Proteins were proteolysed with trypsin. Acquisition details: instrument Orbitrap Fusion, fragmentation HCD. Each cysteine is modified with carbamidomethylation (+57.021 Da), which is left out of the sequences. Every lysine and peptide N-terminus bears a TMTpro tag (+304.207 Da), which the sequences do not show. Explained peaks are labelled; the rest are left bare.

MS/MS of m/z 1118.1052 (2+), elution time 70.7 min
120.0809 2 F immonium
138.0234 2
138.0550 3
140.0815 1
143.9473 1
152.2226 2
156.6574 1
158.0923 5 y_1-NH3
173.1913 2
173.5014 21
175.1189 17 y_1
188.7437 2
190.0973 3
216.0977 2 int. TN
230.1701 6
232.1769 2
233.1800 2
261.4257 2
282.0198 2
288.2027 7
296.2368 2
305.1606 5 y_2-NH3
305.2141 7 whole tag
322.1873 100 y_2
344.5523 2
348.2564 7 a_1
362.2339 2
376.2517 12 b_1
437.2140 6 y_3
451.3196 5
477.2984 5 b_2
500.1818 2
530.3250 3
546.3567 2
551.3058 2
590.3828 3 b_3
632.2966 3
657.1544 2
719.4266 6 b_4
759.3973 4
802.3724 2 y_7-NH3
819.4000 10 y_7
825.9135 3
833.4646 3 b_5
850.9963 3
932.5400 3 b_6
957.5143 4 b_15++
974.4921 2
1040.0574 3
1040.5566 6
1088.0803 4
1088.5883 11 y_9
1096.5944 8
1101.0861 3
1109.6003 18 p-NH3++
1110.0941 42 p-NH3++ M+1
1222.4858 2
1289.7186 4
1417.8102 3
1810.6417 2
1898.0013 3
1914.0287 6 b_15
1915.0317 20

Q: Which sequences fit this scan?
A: ATLENVTNLRPVGEDFR, probability 99%

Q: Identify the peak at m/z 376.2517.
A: m/z: 376.2517 | Ion: b_1 | Description: the first residue (A), charge 1+